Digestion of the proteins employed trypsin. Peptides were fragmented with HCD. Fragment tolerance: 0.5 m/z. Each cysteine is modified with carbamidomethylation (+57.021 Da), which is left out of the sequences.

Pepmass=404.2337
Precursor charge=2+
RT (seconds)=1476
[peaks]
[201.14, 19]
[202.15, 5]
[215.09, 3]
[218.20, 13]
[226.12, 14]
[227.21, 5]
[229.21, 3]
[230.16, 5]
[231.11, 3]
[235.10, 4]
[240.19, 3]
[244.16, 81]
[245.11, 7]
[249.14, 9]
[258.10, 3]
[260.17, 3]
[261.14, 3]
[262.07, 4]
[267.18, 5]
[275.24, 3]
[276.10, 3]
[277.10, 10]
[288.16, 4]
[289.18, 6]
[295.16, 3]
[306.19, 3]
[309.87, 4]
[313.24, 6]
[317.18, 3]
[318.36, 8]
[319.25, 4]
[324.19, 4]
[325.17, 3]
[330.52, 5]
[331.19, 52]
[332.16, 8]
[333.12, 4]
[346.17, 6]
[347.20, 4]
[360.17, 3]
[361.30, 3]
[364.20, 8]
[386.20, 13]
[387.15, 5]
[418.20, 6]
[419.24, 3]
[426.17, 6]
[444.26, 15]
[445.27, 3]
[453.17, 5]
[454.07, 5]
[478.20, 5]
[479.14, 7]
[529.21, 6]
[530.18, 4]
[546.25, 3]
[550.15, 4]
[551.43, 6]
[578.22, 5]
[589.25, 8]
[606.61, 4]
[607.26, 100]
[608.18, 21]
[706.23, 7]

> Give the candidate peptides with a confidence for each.
TVYLSPK
Chance of being right: 99%
Other contenders: none found

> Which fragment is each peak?
607.26 y5+, 244.16 y2+, 331.19 y3+, 608.18 y5+ isotope, 201.14 b2+, 444.26 y4+, 226.12 y2-H2O+, 364.20 b3+, 346.17 b3-H2O+, 445.27 y4+ isotope, 546.25 b5-H2O+

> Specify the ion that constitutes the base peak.
The ion y5+ accounts for m/z 607.26: the last 5 residues (YLSPK), charge 1+.

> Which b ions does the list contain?
b2 and b3.

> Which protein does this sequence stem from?
Uncharacterized protein YtoI (ytoI, O34921), residues 201 to 207.